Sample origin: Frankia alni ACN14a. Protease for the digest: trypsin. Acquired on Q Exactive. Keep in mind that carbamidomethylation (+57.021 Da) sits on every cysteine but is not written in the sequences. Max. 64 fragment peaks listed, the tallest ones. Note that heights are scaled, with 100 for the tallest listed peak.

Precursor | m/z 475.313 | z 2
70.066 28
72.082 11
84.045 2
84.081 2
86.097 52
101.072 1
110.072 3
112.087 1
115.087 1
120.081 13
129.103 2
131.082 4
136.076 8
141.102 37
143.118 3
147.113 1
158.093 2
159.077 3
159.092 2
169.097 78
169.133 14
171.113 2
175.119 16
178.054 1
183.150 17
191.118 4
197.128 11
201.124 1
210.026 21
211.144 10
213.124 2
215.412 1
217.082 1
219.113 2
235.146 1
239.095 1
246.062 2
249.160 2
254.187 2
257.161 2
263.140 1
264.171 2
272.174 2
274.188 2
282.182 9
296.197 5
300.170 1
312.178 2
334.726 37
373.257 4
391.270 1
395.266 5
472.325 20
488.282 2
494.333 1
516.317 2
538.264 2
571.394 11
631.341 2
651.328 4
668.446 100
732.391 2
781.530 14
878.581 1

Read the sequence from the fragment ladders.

The precursor ion (m/z 475.313, charge 2+) has a neutral mass of 948.611 Da.

y-ion series, C-terminus onward, starting at 19.018 (water plus a proton):
y1 175.119: +156.101 = R
y2 274.188: +99.069 = V
y3 373.257: +99.069 = V
y4 472.325: +99.068 = V
y5 571.394: +99.069 = V
y6 668.446: +97.052 = P
y7 781.530: +113.084 = L/I
y8 878.581: +97.051 = P
MH+ - last y ion: 71.04 = A

Here is the b series, read from the N-terminus and starting from a proton (1.007):
b2 169.097: +168.090 = a gap, perhaps A + P
b3 282.182: +113.085 = L/I

Answer: the peptide is APLPVVVVR, with calculated mass 948.612 Da. Note that the steps do not separate L from I.

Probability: 99%
Matched peaks: 70.066 [Imm-P], 72.082 [Imm-V], 86.097 [Imm-L/I], 112.087 [Imm-R-NH3], 141.102 [a2], 158.093 [y1-NH3], 169.097 [b2], 169.133 [internal-PV-CO], 175.119 [y1], 183.150 [internal-PL-CO], 197.128 [internal-PV], 211.144 [internal-PL], 254.187 [a3], 257.161 [y2-NH3], 264.171 [b3-H2O], 274.188 [y2], 282.182 [b3], 296.197 [internal-PVV], 334.726 [y6 2+], 373.257 [y3], 391.270 [y7 2+], 395.266 [internal-PVVV], 472.325 [y4], 494.333 [internal-PVVVV], 571.394 [y5], 668.446 [y6], 781.530 [y7], 878.581 [y8]